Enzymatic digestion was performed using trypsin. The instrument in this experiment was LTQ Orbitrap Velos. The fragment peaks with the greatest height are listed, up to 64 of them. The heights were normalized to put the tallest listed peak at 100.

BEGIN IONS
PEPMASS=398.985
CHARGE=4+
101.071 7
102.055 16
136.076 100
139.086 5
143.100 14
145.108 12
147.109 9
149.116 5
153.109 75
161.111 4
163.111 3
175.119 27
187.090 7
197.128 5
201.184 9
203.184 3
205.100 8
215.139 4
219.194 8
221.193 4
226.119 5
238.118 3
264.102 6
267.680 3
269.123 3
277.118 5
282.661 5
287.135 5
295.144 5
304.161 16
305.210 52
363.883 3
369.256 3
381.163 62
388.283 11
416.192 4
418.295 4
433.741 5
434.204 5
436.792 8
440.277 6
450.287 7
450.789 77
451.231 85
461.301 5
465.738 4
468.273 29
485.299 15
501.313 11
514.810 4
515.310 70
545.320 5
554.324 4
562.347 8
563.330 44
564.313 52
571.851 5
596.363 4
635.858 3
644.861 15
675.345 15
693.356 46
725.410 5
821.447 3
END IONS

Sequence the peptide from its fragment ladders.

In neutral form, the 4+ precursor at m/z 398.985 has a mass of 1591.911 Da.

y ladder from the C-terminus, baseline water + proton = 19.018:
y1 175.119: +156.101 = R
y2 304.161: +129.042 = E
y3 451.231: +147.070 = F
y4 564.313: +113.082 = L/I
y5 693.356: +129.043 = E
MH+ - last y ion: 899.56 = a gap that fits K(+304.21) + Y, after taking off the terminal +304.21 (order open)

Result: [gap 899.56]ELFER, incomplete where a mass is shown. Any L could be I.

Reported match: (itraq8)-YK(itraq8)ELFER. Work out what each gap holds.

(itraq8)-YK(itraq8) accounts for the 899.56 gap (calc. 899.569).
Its calculated mass is 1591.918 Da, and the precursor gives 1591.911.

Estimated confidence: 99%
What each peak is:
m/z 102.06: imm(E)
m/z 136.08: imm(Y)
m/z 175.12: y_1+
m/z 226.12: y_3++
m/z 277.12: internal FE
m/z 282.66: y_4++
m/z 287.14: y_2-NH3+
m/z 304.16: y_2+
m/z 305.21: whole tag
m/z 434.20: y_3-NH3+
m/z 440.28: a_1+
m/z 450.79: b_2++
m/z 451.23: y_3+
m/z 468.27: b_1+
m/z 515.31: b_3++
m/z 554.32: y_6-H2O++
m/z 562.35: internal K(itraq8)E
m/z 563.33: y_6++
m/z 564.31: y_4+
m/z 571.85: b_4++
m/z 675.35: y_5-H2O+
m/z 693.36: y_5+